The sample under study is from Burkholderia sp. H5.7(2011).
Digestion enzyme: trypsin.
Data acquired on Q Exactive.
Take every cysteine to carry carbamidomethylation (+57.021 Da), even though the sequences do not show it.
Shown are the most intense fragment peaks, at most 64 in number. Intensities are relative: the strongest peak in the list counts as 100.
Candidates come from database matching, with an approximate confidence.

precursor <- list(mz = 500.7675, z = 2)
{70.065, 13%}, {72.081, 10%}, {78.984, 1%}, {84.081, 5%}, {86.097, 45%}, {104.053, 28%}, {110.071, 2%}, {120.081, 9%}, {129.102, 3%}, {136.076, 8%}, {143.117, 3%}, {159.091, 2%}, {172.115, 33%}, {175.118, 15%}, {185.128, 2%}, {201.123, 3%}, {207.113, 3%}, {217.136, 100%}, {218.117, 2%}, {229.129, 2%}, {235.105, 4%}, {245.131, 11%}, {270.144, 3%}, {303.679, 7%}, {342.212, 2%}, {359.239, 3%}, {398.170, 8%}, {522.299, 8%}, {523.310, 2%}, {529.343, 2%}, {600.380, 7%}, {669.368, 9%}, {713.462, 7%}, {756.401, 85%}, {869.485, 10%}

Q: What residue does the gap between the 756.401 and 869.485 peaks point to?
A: Gap 113.084: leucine or isoleucine (L/I), residue mass 113.084.

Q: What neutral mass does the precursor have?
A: With 1.00728 as the proton mass, (m/z − 1.00728) × 2 = 999.520 Da.

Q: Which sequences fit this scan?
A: MISFYLAR, 0.99

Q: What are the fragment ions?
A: y1 175.12 | y3 359.24 | y4 522.30 | y5 669.37 | y6 756.40 | y7 869.49 | b2 245.13 | y2-NH3 229.13 | y3-NH3 342.21 | a2 217.14 | internal LA 185.13 | internal IS 201.12 | internal SF-CO 207.11 | internal SF 235.11 | internal SFY 398.17 | imm. L/I 86.10 | imm. M 104.05 | imm. F 120.08 | imm. Y 136.08

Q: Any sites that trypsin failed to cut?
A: Count: 0.

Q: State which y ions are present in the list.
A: y1, y3, y4, y5, y6 and y7.